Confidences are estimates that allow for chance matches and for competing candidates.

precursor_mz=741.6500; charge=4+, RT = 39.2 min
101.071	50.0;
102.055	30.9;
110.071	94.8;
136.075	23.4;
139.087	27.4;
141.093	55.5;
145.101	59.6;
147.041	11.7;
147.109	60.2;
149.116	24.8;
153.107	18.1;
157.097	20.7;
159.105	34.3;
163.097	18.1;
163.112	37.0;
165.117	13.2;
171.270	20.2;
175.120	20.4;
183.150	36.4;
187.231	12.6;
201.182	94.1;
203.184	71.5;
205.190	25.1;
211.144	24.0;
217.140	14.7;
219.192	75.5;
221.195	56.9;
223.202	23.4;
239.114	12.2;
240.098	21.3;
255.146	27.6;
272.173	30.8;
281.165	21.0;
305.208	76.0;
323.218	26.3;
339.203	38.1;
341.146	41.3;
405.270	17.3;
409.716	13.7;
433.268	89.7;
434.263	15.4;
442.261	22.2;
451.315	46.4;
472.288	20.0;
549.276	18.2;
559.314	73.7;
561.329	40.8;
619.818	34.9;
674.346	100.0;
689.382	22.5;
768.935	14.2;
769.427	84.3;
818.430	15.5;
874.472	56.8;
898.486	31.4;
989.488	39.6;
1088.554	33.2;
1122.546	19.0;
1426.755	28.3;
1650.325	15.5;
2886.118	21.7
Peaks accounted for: y1 +R (175.120), y2 +P (272.173), y4 +SI (472.288), y5 +S (559.314), y6 +D (674.346), y8 +SI (874.472), y9 +D (989.488), y10 +V (1088.554), y13 +PLQ (1426.755), b1 +[+304.2054]-Q (433.268), b2 +Q (561.329), b3 +Q (689.382), b4 +E (818.430), b8(2+) (769.427), y2-NH3 (255.146), a1 (405.270), int. PLQ (339.203), Q immonium (101.071), E immonium (102.055)
Putative peptide: [+304.2054]-QQQEASEK[+304.2054]PLQVDSIDSSIPR (very strong, 99%)
Mods: an iTRAQ 8-plex tag on the N-terminus and an iTRAQ 8-plex tag on K8
Mass error: -3.8 ppm
Explained intensity: 37%
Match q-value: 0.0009
Observed mass: 2962.571 Da
Order not fixed by the main ion series: A5-K8, P9-Q11, S14-I15, S18-I19

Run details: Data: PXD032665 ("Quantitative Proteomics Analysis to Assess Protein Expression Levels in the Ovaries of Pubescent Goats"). The analysed material came from Capra hircus. Sample details: strain: Anhui white goat; material: ovary; itraq mix: prepubertal and pubertal ovaries. Protein digestion was performed with trypsin. The mass spectrometer used for acquisition was Q Exactive HF.